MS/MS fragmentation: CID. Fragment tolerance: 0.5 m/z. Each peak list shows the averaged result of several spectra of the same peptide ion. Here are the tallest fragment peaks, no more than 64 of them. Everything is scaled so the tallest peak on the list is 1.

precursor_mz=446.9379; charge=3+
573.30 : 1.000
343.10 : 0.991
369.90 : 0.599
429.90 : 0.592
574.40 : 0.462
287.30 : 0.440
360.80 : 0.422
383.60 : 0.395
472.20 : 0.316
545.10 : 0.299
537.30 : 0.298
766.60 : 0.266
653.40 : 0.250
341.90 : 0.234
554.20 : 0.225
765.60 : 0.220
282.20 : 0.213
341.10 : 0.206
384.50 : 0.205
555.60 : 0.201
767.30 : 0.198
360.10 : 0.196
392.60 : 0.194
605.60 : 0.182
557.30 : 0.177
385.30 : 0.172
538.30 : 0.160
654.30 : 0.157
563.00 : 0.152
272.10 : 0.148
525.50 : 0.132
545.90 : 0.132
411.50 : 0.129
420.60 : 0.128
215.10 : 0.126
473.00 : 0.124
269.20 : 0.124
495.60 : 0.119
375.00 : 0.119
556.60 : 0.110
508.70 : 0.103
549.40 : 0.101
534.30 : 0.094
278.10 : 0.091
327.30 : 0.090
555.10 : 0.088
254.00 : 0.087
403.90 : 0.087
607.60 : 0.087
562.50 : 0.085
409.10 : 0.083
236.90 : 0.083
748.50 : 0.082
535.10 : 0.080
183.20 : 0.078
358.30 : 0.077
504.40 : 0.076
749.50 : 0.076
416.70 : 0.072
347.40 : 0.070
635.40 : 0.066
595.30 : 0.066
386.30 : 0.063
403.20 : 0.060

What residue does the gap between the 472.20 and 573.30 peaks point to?
The residue mass of threonine (T) is 101.05, which matches the gap of 101.10.

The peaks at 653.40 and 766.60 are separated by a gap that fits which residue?
The difference is 113.20, which corresponds to leucine or isoleucine (L/I), residue mass 113.08.

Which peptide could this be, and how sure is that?
LTVLEPITSLPR
Probability correct: 99%
Close rivals: nothing close

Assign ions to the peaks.
272.10: y2, 472.20: y4, 573.30: y5, 287.30: y5++, 563.00: y10++, 215.10: b2, 653.40: b6, 327.30: b6++, 766.60: b7, 383.60: b7++, 534.30: b10++, 504.40: y9-H2O++, 635.40: b6-H2O, 574.40: y5 iso1

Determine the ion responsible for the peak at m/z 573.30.
m/z: 573.30 | Ion: y5 | Description: the last 5 residues (TSLPR), charge 1+

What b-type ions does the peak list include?
b2, b6, b7 and b10.